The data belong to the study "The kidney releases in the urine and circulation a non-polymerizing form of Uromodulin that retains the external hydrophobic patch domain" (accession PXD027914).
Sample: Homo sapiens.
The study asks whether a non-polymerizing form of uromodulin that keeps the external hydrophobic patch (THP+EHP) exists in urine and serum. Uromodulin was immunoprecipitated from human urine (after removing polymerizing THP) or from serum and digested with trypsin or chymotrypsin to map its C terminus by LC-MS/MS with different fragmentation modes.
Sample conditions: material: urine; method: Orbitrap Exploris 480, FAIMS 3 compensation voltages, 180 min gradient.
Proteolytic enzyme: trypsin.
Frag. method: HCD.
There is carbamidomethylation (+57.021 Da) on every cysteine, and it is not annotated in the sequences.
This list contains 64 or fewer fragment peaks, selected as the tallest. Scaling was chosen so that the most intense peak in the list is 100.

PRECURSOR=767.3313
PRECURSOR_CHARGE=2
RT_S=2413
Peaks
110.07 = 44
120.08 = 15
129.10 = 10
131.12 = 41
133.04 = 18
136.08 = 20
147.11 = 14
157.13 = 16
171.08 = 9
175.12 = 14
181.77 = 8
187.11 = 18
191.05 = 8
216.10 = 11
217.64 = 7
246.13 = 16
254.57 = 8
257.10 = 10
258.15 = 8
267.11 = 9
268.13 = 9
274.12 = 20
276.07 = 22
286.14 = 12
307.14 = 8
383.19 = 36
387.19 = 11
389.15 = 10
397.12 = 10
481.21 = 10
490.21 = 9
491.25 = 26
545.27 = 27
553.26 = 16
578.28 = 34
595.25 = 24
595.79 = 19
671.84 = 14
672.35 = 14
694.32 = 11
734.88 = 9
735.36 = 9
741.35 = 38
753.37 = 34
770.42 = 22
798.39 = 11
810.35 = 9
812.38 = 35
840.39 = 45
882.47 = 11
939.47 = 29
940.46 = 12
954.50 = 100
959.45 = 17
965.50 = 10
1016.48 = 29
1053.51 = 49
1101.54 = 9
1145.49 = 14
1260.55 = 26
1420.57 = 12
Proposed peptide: LCDEGFAYSSQEK, probability 0.99
Chemical formula: C65H96N16O25S; Precursor error: +1.8 ppm; Intensity explained: 32%; Bond coverage: 10 of 12; Taxon: Homo sapiens; Measured neutral mass: 1532.648 Da; Cleavage: one end was not made by the enzyme; Order not shown by the fragments: S10-E12
Fragment assignments:
120.08 → imm(F)
129.10 → y1-H2O
133.04 → imm(C(cam))
136.08 → imm(Y)
147.11 → y1
246.13 → a2
258.15 → y2-H2O
274.12 → b2
387.19 → y3-NH3
389.15 → b3
491.25 → y4
578.28 → y5
741.35 → y6
812.38 → y7
959.45 → y8
1016.48 → y9
1145.49 → y10
1260.55 → y11
1420.57 → y12